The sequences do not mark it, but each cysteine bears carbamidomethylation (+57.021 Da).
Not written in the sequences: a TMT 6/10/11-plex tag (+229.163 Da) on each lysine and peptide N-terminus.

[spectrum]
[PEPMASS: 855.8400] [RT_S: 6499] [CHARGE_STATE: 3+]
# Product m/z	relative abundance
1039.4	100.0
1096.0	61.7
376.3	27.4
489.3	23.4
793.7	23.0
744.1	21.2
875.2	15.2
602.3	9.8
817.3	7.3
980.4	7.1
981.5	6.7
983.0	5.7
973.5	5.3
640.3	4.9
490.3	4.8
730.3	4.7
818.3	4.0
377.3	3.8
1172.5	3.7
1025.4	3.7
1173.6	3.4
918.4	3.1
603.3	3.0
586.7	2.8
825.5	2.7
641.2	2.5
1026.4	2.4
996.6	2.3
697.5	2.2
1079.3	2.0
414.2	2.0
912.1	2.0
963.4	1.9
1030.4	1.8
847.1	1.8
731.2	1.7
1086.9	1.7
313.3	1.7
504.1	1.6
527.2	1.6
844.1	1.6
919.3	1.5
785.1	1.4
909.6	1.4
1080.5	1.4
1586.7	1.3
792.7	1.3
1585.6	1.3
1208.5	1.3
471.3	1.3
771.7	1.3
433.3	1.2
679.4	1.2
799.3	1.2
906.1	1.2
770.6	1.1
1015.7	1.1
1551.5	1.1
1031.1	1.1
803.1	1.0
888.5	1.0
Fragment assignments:
b17++ 1039.4
b18++ 1096.0
y1 376.3
y2 489.3
b13++ 793.7
b12++ 744.1
b14++ 875.2
y3 602.3
y5 817.3
y6 980.4
b16-H2O++ 973.5
b4 640.3
y2 13C 490.3
y4 730.3
y5 13C 818.3
y1 13C 377.3
b9 1172.5
b8 1025.4
b9 13C 1173.6
b15++ 918.4
y3 13C 603.3
b9++ 586.7
b6 825.5
b4 13C 641.2
b8 13C 1026.4
b2 414.2
y4 13C 731.2
Best hit: LALIGQSLFGQEVYSQLLK - 99%
Mods: only the fixed ones
Intensity explained: 86%
Cleavages seen: 12 of 18
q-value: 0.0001
Protein match: Mitochondrial 10-formyltetrahydrofolate dehydrogenase (Aldh1l2, Q8K009)
Residues: 25-43
Protein's organism: Mus musculus
Neutral mass: 2564.498 Da
Order not fixed by the main ion series: L1-A2, G5-Q6, S7-L8, G10-E12

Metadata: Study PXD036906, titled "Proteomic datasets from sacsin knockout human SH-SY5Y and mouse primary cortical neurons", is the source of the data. In terms of species, the sample is from Mus musculus. The sample was digested using trypsin. Precursors were fragmented using CID. The fragment scans are low resolution (about ±0.5 m/z).